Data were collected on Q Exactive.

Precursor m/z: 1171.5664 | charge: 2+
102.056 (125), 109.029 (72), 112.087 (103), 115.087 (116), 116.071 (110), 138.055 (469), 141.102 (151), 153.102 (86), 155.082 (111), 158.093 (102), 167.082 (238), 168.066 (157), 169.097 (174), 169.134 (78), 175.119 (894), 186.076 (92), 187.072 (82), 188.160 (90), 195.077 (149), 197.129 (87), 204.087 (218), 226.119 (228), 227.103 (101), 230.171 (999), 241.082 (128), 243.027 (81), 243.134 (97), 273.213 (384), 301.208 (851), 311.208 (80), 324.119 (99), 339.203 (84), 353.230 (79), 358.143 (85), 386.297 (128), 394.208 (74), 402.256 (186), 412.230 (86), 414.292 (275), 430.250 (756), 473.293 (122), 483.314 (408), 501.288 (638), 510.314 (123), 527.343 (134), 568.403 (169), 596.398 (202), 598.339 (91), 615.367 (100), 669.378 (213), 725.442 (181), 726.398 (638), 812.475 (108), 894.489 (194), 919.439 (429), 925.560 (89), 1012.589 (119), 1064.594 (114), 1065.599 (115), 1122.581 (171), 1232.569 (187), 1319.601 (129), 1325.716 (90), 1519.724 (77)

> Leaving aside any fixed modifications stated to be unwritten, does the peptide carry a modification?
Yes, the peptide bears a TMT 6/10/11-plex tag on the N-terminus and phosphorylation on S3.

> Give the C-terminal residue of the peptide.
The residue is arginine (R).

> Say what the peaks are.
175.119 is y1+, 919.439 is y8+, 1232.569 is y11+, 1319.601 is y12+, 1519.724 is y14+, 301.208 is b1+, 414.292 is b2+, 158.093 is y1-NH3+, 483.314 is b3-H3PO4+, 596.398 is b4-H3PO4+, 725.442 is b5-H3PO4+, 812.475 is b6-H3PO4+, 925.560 is b7-H3PO4+, 1012.589 is b8-H3PO4+, 1325.716 is b11-H3PO4+, 273.213 is a1+, 386.297 is a2+, 1122.581 is precursor-H3PO4++, 102.056 is imm. E, 112.087 is imm. R-NH3, 230.171 is tag ion

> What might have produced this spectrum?
[+229.1629]-ALS[+79.9663]IESLSPTDSSNGVNWR
Posterior probability: 99%